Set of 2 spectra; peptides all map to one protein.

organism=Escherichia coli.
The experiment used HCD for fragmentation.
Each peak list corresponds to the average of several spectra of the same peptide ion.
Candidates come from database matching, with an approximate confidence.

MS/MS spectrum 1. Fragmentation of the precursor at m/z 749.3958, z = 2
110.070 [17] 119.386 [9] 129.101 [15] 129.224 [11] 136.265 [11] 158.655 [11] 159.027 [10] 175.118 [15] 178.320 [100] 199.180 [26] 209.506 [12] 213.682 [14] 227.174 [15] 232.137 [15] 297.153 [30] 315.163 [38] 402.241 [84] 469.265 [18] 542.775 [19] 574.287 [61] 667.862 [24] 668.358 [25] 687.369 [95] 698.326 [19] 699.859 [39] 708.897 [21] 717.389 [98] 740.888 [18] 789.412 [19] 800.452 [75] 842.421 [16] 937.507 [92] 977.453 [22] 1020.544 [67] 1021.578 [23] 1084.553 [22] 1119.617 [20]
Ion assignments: imm. H (110.07), y(1) (175.12), internal II-28 (199.18), internal II (227.17), y(2) (232.14), b(3)-18 (297.15), b(3) (315.16), y(4) (402.24), y(9)^2+ (469.27), y(10)^2+ (542.78), y(6) (574.29), y(13)-64^2+ (667.86), y(13)-64^2+ isotope (668.36), y(7) (687.37), b(6) (698.33), y(13)^2+ (699.86), p-64^2+ (717.39), y(8) (800.45), y(9) (937.51), y(10)-64 (1020.54), y(10) (1084.55), y(11)-64 (1119.62)
Matches:
  VSQVM[Oxidation]HIIGDVAGR: 99%

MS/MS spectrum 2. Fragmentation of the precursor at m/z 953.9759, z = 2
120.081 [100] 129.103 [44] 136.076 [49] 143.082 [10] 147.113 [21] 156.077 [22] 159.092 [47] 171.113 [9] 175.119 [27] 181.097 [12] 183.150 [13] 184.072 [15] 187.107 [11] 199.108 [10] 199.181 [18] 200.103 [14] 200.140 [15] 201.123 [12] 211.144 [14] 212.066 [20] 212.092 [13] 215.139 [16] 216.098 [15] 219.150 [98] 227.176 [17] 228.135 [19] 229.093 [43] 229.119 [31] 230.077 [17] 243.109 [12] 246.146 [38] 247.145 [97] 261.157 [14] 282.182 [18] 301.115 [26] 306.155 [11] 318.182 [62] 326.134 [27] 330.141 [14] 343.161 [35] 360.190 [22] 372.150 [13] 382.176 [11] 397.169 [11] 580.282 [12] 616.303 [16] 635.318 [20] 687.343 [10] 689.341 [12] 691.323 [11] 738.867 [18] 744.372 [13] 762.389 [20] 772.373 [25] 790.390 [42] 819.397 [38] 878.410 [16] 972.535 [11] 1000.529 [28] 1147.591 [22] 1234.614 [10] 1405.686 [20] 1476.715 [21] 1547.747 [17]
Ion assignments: imm. F (120.08), imm. Y (136.08), internal AA (143.08), internal PI-28 (183.15), internal PI (211.14), a(2) (219.15), y(2)-18 (228.14), internal NN (229.09), y(2)-17 (229.12), internal GNA (243.11), y(2) (246.15), b(2) (247.15), internal IF (261.16), b(3) (318.18), internal SGNA (330.14), y(3)-17 (343.16), y(3) (360.19), internal FAY (382.18), y(6) (616.30), b(6)-18 (635.32), b(14)^2+ (738.87), a(7) (762.39), b(7)-18 (772.37), b(7) (790.39), a(9) (972.54), b(9) (1000.53), b(10) (1147.59), b(11) (1234.61), b(13) (1405.69), b(14) (1476.72), b(15) (1547.75)
Matches:
  VFAYATHPIFSGNAANNL: 99%

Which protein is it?
Ribose-phosphate pyrophosphokinase (prs, P0A717).

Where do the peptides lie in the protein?
VSQVMHIIGDVAGR (201-214), VFAYATHPIFSGNAANNL (244-261).

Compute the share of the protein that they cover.
32 of the 315 residues, or 10%.